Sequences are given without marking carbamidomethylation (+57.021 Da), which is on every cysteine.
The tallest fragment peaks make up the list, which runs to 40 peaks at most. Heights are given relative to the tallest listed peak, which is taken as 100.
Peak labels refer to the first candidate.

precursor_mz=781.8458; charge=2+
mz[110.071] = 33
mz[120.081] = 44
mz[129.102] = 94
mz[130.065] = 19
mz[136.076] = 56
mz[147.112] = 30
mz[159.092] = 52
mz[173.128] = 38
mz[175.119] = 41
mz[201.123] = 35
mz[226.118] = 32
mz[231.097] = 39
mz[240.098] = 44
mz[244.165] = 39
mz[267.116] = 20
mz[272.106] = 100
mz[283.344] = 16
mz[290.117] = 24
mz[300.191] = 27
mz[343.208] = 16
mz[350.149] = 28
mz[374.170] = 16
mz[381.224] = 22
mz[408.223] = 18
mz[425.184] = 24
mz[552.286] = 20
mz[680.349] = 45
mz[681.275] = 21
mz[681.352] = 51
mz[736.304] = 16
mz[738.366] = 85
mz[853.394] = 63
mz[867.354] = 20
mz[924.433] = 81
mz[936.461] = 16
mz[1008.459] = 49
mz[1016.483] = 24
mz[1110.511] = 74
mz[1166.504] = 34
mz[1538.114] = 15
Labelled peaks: 147.112 [y1 +K], 244.165 [y2 +P], 381.224 [y3 +H], 552.286 [y5 +GN], 738.366 [y6 +W], 853.394 [y7 +D], 924.433 [y8 +A], 1110.511 [y9 +W], 290.117 [b3 +GTM], 129.102 [y1-H2O], 272.106 [b3-H2O], 350.149 [internal YW], 110.071 [immonium H], 136.076 [immonium Y], 159.092 [immonium W]
Proposed peptide: GTMYWADWGNHPK
Posterior probability: 0.99
Modified residues: none
Formula: C72H95N19O19S
Error: -0.1 ppm
From protein: Low density lipoprotein receptor-related protein 1Ab (LOC127376798, A0A8C4EJQ8)
Measured neutral mass: 1561.677 Da
Residues the ladder does not order: G1-M3, G9-N10

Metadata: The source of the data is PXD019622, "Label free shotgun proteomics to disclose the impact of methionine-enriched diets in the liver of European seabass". The sample derives from Dicentrarchus labrax. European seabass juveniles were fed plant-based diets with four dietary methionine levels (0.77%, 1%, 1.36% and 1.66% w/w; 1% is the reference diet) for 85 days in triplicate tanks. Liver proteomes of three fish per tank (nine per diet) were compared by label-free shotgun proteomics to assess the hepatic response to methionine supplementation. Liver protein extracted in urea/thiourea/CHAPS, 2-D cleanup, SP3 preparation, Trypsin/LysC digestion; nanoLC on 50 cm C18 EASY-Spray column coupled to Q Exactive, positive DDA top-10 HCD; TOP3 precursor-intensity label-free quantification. Sample details: material: liver; time: 85 days of feeding. Proteins were subjected to digestion with trypsin. What were the spectra measured on? Q Exactive.